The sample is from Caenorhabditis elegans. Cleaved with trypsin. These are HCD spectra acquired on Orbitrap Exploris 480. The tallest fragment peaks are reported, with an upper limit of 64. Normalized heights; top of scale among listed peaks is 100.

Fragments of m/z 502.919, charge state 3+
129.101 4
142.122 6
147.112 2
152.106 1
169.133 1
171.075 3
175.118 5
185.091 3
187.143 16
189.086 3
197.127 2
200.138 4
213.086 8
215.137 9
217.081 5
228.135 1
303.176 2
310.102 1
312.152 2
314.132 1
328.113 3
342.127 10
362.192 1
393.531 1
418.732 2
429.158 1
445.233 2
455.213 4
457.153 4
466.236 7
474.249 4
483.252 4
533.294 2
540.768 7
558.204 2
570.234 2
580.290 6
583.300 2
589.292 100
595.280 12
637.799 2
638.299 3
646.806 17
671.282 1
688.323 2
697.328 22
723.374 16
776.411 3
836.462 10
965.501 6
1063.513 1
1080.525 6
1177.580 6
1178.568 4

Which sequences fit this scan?
ITDPDELKEYQR (confidence 99%)

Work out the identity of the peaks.
589.292: y(9)^2+
697.328: y(11)^2+
646.806: y(10)^2+
187.143: a(2)
723.374: y(5)
595.280: y(4)
342.127: PDE internal
836.462: y(6)
215.137: b(2)
213.086: DP internal
540.768: y(8)^2+
466.236: y(3)
1080.525: y(8)
965.501: y(7)
580.290: y(9)-18^2+
1177.580: y(9)
175.118: y(1)
217.081: TD internal
483.252: y(7)^2+
457.153: DPDE internal
455.213: PDEL internal
474.249: y(7)-18^2+
638.299: y(10)-17^2+
189.086: TD-28 internal
185.091: DP-28 internal
328.113: DPD internal
688.323: y(11)-18^2+
418.732: y(6)^2+
637.799: y(10)-18^2+
303.176: y(2)
312.152: b(3)-18
197.127: b(2)-18
671.282: b(6)
362.192: y(5)^2+
314.132: TDP internal
429.158: TDPD internal

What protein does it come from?
Pre-mRNA-splicing factor Syf1/CRNKL1-like C-terminal HAT-repeats domain-containing protein (syf-3, A9D4S6), residues 58 to 69.

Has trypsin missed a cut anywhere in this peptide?
1, C-terminal to K8.

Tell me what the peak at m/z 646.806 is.
m/z: 646.806 | Ion: y(10)^2+ | Description: the last 10 residues (DPDELKEYQR), charge 2+